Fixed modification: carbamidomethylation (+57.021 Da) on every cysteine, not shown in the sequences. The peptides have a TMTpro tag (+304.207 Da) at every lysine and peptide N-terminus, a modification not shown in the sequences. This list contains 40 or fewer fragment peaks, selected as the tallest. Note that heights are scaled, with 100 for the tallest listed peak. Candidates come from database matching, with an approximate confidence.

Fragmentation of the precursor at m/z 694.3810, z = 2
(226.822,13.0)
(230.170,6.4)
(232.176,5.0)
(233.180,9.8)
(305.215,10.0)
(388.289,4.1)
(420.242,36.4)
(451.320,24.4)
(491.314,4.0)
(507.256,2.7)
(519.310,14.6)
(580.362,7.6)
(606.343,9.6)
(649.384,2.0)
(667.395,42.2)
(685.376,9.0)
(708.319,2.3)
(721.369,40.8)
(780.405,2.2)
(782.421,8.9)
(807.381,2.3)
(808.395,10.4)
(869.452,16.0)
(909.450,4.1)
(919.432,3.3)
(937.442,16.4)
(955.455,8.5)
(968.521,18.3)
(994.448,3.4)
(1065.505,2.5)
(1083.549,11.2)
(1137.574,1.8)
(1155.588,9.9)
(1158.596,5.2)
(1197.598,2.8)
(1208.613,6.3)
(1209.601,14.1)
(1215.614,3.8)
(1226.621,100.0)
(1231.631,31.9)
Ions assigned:
451.320: y1 +K
580.362: y2 +E
667.395: y3 +S
782.421: y4 +D
869.452: y5 +S
968.521: y6 +V
420.242: b1 +D
519.310: b2 +V
606.343: b3 +S
721.369: b4 +D
808.395: b5 +S
937.442: b6 +E
649.384: y3-H2O
919.432: b6-H2O
491.314: a2
780.405: a5
909.450: a6
685.376: p-H2O²⁺
305.215: cleaved tag
Possible sequences:
#1 DVSDSEK (99%)
Formula: C46[13C]14H100N10[15N]4O22
Error: -1.0 ppm
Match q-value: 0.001
Observed mass: 1386.747 Da
Specificity: one end was not made by the enzyme
Stretches of unproven order: none

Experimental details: The sample was digested using trypsin. Acquired on Orbitrap Fusion Lumos.